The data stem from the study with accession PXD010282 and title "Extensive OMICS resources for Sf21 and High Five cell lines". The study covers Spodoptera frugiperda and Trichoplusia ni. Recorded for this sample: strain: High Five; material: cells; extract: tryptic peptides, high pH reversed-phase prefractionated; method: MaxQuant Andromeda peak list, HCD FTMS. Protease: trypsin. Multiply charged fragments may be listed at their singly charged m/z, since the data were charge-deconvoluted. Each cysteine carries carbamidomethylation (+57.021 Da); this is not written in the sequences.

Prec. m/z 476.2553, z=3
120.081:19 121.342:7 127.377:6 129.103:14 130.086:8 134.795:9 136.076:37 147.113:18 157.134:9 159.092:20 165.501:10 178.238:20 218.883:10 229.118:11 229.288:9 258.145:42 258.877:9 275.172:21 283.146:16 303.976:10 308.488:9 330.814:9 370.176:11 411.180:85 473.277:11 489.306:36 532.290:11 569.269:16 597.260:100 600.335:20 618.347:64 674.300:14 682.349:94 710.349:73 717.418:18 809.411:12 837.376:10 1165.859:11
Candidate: CLHWLVETIQK (0.99)
Molecular formula: C65H103N17O17S | Monoisotopic mass: 1425.7439 Da | Precursor mass error: +0.2 ppm | Bonds covered: 7 of 10 | Observed mass: 1425.744 Da
Explained peaks: 129.103 y1-H2O+, 130.086 y1-NH3+, 147.113 y1+, 159.092 imm. W, 229.118 int VE, 258.145 y2-NH3+, 275.172 y2+, 411.180 b3+, 489.306 y4+, 569.269 a4+, 597.260 b4+, 600.335 y5-H2O+, 618.347 y5+, 682.349 a5+, 710.349 b5+, 717.418 y6+, 809.411 b6+